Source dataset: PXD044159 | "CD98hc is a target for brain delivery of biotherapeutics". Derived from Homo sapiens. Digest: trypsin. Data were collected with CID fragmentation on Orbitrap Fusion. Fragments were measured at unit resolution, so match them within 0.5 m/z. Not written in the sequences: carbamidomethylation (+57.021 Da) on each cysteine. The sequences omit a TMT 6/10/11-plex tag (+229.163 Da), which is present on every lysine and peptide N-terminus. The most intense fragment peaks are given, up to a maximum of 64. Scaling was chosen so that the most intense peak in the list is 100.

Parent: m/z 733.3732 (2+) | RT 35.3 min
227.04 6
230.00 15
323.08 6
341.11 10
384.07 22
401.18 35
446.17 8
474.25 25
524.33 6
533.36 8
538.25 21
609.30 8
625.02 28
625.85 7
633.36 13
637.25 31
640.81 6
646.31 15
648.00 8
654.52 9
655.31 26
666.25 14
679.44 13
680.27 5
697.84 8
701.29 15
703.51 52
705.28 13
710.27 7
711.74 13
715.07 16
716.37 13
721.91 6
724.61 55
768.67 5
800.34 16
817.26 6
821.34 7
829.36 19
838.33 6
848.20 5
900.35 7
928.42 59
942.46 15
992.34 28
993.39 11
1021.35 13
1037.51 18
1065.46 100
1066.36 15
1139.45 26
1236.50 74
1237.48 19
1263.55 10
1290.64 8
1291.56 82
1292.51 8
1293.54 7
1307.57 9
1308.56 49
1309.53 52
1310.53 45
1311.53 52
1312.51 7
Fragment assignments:
401.18	y3
538.25	y4
666.25	y5
829.36	y6
992.34	y7
1139.45	y8
474.25	b2
637.25	b3
800.34	b4
928.42	b5
1065.46	b6
533.36	b6(2+)
1291.56	b8
646.31	b8(2+)
384.07	y3-17
446.17	a2
609.30	a3
900.35	a5
1037.51	a6
1263.55	a8
724.61	parent-18(2+)
993.39	y7 13C
1066.36	b6 13C
1292.51	b8 13C
Interpretation: PFYYQHPER
How sure: firm, 99%
Mods: only the fixed ones
Monoisotopic mass: 1464.7353 Da
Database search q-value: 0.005